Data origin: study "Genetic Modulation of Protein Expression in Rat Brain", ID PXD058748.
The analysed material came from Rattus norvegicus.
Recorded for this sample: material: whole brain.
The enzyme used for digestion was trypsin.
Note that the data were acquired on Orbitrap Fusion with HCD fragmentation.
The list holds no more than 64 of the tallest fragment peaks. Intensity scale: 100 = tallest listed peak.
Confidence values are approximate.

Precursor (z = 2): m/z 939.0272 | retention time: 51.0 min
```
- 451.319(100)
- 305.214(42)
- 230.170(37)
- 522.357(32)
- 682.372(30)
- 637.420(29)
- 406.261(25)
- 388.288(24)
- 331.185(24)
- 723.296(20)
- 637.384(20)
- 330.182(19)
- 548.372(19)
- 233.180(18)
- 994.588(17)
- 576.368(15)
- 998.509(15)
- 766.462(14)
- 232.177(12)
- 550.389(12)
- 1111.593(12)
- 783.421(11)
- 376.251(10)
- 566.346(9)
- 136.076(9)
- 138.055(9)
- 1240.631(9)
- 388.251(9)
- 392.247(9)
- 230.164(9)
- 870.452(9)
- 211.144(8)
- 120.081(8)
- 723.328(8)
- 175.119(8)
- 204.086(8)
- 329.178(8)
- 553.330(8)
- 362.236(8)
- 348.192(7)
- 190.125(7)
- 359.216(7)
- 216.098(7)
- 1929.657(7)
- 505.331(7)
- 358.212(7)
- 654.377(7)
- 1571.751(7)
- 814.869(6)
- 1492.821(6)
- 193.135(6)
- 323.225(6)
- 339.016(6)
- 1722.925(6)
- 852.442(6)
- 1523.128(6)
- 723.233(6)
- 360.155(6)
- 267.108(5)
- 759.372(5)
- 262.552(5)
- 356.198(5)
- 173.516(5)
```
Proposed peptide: [TMTpro]-TFETSQLESVK[TMTpro]
Certainty: near certain, 99%
Alternatives: n/a
Chemical formula: C71[13C]14H139N15[15N]4O27; Precursor error: -2.2 ppm; Share of listed intensity explained: 40%; Cleavages seen: 10 of 10; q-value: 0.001; Measured neutral mass: 1876.040 Da
Assigned peaks: {"451.319": "y1", "550.389": "y2", "637.420": "y3", "766.462": "y4", "406.261": "b1", "553.330": "b2", "682.372": "b3", "783.421": "b4", "870.452": "b5", "998.509": "b6", "1111.593": "b7", "1240.631": "b8", "852.442": "b5-H2O", "654.377": "a3", "120.081": "immonium F", "305.214": "tag ion"}